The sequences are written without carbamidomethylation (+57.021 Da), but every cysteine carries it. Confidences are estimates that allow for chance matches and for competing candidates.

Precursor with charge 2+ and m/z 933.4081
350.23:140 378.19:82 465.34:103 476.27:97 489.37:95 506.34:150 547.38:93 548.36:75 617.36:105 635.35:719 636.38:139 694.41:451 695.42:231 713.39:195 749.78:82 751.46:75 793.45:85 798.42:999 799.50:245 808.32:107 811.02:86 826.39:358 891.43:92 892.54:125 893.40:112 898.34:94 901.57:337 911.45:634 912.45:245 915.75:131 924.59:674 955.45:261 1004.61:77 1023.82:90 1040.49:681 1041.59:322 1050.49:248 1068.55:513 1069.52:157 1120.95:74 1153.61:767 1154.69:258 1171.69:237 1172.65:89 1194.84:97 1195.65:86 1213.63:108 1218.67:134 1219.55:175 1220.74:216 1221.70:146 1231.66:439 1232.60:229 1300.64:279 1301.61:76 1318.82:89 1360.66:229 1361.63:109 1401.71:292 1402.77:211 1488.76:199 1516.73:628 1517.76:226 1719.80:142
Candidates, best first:
- YWDTM(ox)LELYEQCAK | confident
Theoretical neutral mass: 1864.8012 Da; Error: +0.3 ppm; Intensity explained: 76%; Precursor neutral mass: 1864.802 Da
Fragment matches: y6 at 798.42 | y9 at 1153.61 | y5 at 635.35 | y8 at 1040.49 | prec-18^2 at 924.59 | y7 at 911.45 | y12 at 1516.73 | b8 at 1068.55 | b9 at 1231.66 | b6 at 826.39 | y8 isotope at 1041.59 | y11 at 1401.71 | y10 at 1300.64 | b7 at 955.45 | y9 isotope at 1154.69 | b8-18 at 1050.49 | y7 isotope at 912.45 | y6 isotope at 799.50 | b9 isotope at 1232.60 | b10 at 1360.66 | y12 isotope at 1517.76 | y11 isotope at 1402.77 | b11 at 1488.76 | b5 at 713.39 | b8 isotope at 1069.52 | y4 at 506.34 | b13 at 1719.80 | b2 at 350.23 | y5 isotope at 636.38 | b10 isotope at 1361.63 | b9-18 at 1213.63 | b6-18 at 808.32 | y5-18 at 617.36 | b3 at 465.34 | y4-17 at 489.37 | y3 at 378.19 | y10 isotope at 1301.61

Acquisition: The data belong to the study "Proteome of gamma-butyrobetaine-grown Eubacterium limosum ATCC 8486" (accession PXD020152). The sample was sourced from Eubacterium limosum. The enzyme used for digestion was trypsin. Instrument: Orbitrap Fusion. Fragments were measured at unit resolution, so match them within 0.5 m/z.